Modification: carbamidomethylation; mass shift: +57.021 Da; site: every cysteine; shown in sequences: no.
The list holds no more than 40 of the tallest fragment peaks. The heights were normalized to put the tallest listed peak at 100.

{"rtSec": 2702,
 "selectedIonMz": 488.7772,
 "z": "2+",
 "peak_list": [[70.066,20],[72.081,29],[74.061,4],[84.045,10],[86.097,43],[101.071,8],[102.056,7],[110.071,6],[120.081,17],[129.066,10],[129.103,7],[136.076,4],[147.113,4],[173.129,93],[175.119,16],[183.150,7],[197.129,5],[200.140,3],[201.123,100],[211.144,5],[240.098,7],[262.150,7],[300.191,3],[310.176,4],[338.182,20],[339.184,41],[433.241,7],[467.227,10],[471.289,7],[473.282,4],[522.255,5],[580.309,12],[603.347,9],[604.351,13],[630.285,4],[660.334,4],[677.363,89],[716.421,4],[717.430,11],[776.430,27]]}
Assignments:
175.12	y1
338.18	y2
467.23	y3
580.31	y4
677.36	y5
339.18	y5++
776.43	y6
201.12	b2
300.19	b3
660.33	y5-NH3
74.06	a1
173.13	a2
183.15	int. PL-CO
197.13	int. VP
211.14	int. PL
70.07	Imm-P
72.08	Imm-V
84.05	Imm-E-H2O
86.10	Imm-L/I
102.06	Imm-E
136.08	Imm-Y
Candidate sequences:
- TVVPLEYR 0.99
Mods: none | Chemical formula: C45H73N11O13 | Precursor error: +0.9 ppm | Intensity explained: 80% | Bonds covered: 6 of 7 | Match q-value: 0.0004 | From protein: Probable cytochrome P450 6a20 (Cyp6a20, Q9V773) | Observed mass: 975.540 Da | Residues the ladder does not order: T1-V2

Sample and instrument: The biological material was derived from Drosophila melanogaster. Sample details: material: flight muscle. The protease here was trypsin. Fragment spectra were generated by HCD and measured on Q Exactive HF.